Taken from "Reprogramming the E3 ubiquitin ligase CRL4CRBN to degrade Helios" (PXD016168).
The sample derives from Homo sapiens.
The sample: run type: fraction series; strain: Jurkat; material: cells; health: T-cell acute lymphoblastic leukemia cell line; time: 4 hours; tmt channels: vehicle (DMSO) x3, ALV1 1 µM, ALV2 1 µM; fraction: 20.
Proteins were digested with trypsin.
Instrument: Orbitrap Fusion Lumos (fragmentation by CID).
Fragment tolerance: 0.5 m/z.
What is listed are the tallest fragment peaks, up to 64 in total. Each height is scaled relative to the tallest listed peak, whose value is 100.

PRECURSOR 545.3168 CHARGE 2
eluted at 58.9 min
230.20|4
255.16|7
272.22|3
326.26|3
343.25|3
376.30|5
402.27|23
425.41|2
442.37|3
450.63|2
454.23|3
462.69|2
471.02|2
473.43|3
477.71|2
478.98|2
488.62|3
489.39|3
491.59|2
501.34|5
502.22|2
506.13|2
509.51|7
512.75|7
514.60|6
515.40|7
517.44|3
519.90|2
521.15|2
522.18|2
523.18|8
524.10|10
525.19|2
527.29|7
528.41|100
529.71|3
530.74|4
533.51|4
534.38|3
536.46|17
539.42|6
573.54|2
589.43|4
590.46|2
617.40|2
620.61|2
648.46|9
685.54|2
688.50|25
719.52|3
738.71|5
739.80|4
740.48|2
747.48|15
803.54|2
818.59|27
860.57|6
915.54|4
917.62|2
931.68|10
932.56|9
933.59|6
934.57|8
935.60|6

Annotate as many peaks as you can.
y2 = 272.22, y3 = 343.25, y4 = 442.37, y5 = 589.43, y6 = 688.50, b2 = 402.27, b3 = 501.34, b4 = 648.46, b5 = 747.48, b6 = 818.59, b7 = 915.54, y2-NH3 = 255.16, y3-NH3 = 326.26, a3 = 473.43, a5 = 719.52, p-H2O^2 = 536.46, b3 13C = 502.22, y5 13C = 590.46

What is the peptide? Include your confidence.
- (+229.16)-GDVFVAPR (confidence 99%)

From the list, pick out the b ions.
b2, b3, b4, b5, b6 and b7.

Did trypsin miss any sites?
There are none.

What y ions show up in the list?
y2, y3, y4, y5 and y6.